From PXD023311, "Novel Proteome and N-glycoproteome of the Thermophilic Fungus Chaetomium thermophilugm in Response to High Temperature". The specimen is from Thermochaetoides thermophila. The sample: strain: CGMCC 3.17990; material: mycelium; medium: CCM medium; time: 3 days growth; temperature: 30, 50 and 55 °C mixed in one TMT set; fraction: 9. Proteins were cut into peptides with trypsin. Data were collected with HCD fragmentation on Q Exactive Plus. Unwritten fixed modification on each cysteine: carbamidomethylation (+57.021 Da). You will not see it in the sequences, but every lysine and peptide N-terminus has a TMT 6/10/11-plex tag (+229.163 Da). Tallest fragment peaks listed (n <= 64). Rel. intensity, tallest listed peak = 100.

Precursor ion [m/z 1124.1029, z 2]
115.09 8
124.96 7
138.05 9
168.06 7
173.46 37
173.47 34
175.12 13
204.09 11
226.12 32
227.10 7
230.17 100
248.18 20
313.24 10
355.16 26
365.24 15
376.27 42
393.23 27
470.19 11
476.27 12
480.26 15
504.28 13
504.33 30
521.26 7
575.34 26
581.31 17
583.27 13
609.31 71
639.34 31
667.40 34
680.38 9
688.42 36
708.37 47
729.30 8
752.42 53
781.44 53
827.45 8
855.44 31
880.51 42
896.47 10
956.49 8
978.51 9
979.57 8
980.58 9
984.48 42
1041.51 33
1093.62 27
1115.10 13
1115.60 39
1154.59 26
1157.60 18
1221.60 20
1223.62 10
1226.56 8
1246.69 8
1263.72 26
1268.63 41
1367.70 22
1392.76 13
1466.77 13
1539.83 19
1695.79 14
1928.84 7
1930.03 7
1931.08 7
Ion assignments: 376.27 = y1, 504.33 = y2, 667.40 = y3, 781.44 = y4, 880.51 = y5, 979.57 = y6, 1093.62 = y7, 1263.72 = y9, 1392.76 = y10, 1539.83 = y11, 393.23 = b1, 480.26 = b2, 609.31 = b3, 708.37 = b4, 855.44 = b5, 984.48 = b6, 1041.51 = b7, 1154.59 = b8, 1268.63 = b9, 1367.70 = b10, 1466.77 = b11, 1246.69 = y9-NH3, 365.24 = a1, 581.31 = a3, 680.38 = a4, 827.45 = a5, 956.49 = a6, 1115.10 = precursor-H2O^2, 1115.60 = precursor-NH3^2, 230.17 = intact tag, 980.58 = y6 M+1
Proposed peptides:
1. YSEVFEGINVVNYQK	secure, 99%
Modified residues: only the fixed ones | Monoisotopic mass: 2246.1989 Da | Precursor error: -3.4 ppm | Protein's organism: Chaetomium thermophilum | Order not shown by the fragments: none